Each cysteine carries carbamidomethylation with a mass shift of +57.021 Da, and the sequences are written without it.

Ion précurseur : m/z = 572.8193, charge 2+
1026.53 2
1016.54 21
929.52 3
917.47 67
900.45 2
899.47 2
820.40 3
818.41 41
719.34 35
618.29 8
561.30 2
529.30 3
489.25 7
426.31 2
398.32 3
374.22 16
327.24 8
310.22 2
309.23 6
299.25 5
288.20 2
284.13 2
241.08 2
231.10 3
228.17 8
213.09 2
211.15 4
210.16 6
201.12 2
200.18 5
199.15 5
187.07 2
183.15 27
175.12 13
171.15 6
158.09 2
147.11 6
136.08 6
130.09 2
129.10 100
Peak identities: 175.12 y1 +R; 374.22 y3 +AQ; 489.25 y4 +D; 618.29 y5 +E; 719.34 y6 +T; 818.41 y7 +V; 917.47 y8 +V; 1016.54 y9 +V; 228.17 b2 +KV; 327.24 b3 +V; 426.31 b4 +V; 158.09 y1-NH3; 899.47 y8-H2O; 900.45 y8-NH3; 210.16 b2-H2O; 211.15 b2-NH3; 309.23 b3-H2O; 200.18 a2; 299.25 a3; 398.32 a4; 171.15 internal VV-CO; 187.07 internal DA; 199.15 internal VV; 201.12 internal VT; 213.09 internal TE-H2O; 231.10 internal TE
Best hit: KVVVTEDAQR
Confidence in the match: good, 90%
Mods: none
Cleavages seen: 8 of 9
Source protein: Ras-related protein Rab-35 (A0A8R2AJV6)
Location: 128-137
Order taken from the database: A8-Q9

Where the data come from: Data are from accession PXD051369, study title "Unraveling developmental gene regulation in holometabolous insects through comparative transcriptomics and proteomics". Organism: Bombyx mori. Sample details: material: whole animal; time: egg, freshly laid (white); stage: egg. Digestion enzyme: trypsin. The fragmentation method was HCD, and the measurements were made on Orbitrap Exploris 480.